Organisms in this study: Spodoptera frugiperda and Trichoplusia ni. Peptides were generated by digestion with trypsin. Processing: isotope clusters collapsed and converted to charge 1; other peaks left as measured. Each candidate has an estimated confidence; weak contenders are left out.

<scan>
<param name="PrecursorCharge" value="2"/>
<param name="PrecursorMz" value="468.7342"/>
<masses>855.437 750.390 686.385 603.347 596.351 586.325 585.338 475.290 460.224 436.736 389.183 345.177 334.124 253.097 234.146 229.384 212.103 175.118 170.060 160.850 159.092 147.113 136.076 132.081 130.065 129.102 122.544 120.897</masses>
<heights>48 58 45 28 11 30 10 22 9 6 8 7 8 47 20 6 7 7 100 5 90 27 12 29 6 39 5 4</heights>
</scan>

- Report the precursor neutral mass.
  935.454 Da; that is (m/z − 1.00728) times 2.

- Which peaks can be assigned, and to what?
  Imm-W	159.092
y6	750.390
y6-64	686.385
y1-18	129.102
y5-17	586.325
y5	603.347
y1	147.113
y4	475.290
y2	234.146
y5-18	585.338
parent-17^2+	460.224
b2	334.124
y3-17	345.177
parent-64^2+	436.736

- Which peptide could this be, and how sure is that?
  1) WM(ox)QLQSK, probability 99%

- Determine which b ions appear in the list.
  b2.

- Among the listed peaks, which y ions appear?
  y1, y2, y4, y5 and y6.

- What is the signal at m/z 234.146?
  m/z 234.146 corresponds to y2, i.e. the last 2 residues (SK), charge 1+.

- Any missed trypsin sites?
  No site was missed.